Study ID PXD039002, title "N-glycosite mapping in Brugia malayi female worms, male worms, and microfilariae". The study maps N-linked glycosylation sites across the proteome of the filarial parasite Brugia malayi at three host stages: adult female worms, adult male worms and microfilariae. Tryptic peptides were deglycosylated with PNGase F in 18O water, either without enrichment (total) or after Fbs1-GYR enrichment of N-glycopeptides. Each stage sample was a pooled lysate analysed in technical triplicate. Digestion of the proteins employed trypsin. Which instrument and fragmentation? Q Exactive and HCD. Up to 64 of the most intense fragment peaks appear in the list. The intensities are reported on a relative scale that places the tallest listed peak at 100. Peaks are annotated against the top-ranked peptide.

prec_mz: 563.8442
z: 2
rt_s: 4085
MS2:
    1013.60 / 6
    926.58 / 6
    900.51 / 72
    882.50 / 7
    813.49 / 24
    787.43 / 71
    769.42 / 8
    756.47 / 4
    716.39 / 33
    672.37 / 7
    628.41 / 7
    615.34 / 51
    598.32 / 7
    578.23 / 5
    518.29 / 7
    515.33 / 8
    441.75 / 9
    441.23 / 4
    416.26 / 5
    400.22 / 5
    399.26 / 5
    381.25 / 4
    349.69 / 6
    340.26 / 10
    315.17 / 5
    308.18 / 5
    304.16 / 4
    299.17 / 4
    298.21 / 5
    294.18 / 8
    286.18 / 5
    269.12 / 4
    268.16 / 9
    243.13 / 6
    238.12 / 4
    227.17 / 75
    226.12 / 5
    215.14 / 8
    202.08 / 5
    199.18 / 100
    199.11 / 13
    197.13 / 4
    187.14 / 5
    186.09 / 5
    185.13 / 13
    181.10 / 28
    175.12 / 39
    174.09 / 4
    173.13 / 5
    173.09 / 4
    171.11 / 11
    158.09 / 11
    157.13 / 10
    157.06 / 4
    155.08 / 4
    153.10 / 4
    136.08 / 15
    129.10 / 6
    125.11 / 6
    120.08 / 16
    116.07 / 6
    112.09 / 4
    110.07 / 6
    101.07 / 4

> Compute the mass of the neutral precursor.
A neutral mass of 1125.674 Da follows from (m/z − 1.00728) × 2.

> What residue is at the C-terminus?
Arginine, R.

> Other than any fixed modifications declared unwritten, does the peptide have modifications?
The answer is no.

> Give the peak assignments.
[(175.12, "y1 +R"), (304.16, "y2 +E"), (518.29, "y4 +TL"), (615.34, "y5 +P"), (308.18, "y5++"), (716.39, "y6 +T"), (787.43, "y7 +A"), (900.51, "y8 +I"), (1013.60, "y9 +L"), (227.17, "b2 +IL"), (340.26, "b3 +I"), (158.09, "y1-NH3"), (400.22, "y3-NH3"), (598.32, "y5-NH3"), (299.17, "y5-H2O++"), (349.69, "y6-H2O++"), (769.42, "y7-H2O"), (882.50, "y8-H2O"), (441.75, "y8-H2O++"), (199.18, "a2"), (155.08, "int(AT-H2O)"), (157.13, "int(IA-CO)"), (171.11, "int(TP-CO)"), (173.09, "int(AT)"), (181.10, "int(TP-H2O)"), (185.13, "int(IA)"), (187.14, "int(TL-CO)"), (197.13, "int(TL-H2O)"), (199.11, "int(TP)"), (215.14, "int(TL)"), (243.13, "int(LE)"), (268.16, "int(IAT-H2O)"), (286.18, "int(IAT)"), (298.21, "int(LIA)"), (399.26, "int(LIAT)"), (441.23, "int(PTLE)"), (112.09, "imm(R-NH3)")]

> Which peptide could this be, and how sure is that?
ILIATPTLER (0.99)

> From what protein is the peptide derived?
Bm2488 (Bm2488, A0A5S6PHK3), residues 247 to 256.

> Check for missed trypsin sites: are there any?
No missed cleavages.

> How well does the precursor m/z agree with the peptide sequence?
The error is -1.7 ppm relative to the theoretical m/z of 563.8452.

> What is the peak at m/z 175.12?
The peak at m/z 175.12 is y1: the last residue (R), charge 1+.